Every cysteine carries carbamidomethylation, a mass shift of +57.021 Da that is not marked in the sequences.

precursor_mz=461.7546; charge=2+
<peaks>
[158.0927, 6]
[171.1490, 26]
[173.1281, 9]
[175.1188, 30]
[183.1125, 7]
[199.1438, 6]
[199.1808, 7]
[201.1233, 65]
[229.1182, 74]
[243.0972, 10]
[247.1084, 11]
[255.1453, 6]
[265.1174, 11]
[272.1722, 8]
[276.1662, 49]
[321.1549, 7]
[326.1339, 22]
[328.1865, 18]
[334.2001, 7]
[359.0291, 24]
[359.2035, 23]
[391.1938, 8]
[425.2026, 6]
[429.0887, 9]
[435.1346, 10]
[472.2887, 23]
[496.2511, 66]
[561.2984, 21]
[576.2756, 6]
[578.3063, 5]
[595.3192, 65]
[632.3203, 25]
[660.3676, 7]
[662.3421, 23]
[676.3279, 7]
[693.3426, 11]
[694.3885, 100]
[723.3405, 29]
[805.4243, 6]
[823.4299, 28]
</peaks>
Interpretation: VQ[Deamidated]VVGTYR
Estimated confidence: 99%
Molecular formula: C41H67N11O13 | Calculated mass: 921.4920 Da | Species: Homo sapiens | Neutral mass: 921.495 Da
Fragment matches:
y6	694.3885
b2	229.1182
y4	496.2511
a2	201.1233
y5	595.3192
y1	175.1188
y7	823.4299
internal VV-CO	171.1490
b3	328.1865
internal TY-H2O	247.1084
internal TY	265.1174
y2-NH3	321.1549
internal VV	199.1438
y1-NH3	158.0927
y7-H2O	805.4243

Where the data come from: The biological material was derived from Homo sapiens. A COFRADIC protocol is applied to enrich ubiquitinated peptides from a native human Jurkat cell lysate and map endogenous ubiquitination sites without tagged ubiquitin or remnant antibodies. A single lysate was processed and its COFRADIC fractions were analysed separately by LC-MS/MS. Conditions of this sample: run type: fraction series; strain: Jurkat; material: cell lysate; extract: ubiquitinated peptides (COFRADIC enrichment); method: Q Exactive. Proteolysis was carried out with trypsin. These are HCD spectra.